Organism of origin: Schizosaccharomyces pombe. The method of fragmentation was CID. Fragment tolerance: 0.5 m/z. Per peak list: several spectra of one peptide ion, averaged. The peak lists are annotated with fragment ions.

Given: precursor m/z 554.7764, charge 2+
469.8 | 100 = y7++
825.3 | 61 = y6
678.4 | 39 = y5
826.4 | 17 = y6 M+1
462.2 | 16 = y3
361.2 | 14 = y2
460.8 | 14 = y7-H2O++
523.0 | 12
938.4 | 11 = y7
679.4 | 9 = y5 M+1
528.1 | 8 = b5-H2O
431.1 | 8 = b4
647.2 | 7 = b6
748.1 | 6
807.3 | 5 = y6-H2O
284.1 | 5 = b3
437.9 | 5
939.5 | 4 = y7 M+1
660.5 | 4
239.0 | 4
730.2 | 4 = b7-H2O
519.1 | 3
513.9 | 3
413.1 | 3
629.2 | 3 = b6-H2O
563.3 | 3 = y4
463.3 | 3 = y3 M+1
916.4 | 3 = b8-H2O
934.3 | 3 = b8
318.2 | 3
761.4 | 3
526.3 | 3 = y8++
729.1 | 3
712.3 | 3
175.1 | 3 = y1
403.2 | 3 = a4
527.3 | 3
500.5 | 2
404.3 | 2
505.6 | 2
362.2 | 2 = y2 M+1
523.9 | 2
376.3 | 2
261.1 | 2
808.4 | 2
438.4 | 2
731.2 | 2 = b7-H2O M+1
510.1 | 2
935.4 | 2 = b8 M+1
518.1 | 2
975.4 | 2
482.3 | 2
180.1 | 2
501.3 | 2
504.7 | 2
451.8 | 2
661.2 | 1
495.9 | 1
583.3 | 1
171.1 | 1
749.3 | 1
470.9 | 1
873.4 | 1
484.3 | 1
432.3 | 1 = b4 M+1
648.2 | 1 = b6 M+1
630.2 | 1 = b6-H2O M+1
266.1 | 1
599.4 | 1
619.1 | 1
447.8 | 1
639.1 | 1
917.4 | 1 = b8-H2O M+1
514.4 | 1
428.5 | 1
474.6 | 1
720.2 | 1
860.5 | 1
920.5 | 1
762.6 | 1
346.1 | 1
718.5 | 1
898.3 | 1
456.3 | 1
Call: GLIM[Oxidation]DTTWR 99%
Calculated monoisotopic mass: 1107.5383 Da | Cleavages seen: 8 of 8 | Protein match: Pyruvate carboxylase (pyr1, Q9UUE1) | Position in protein: 570-578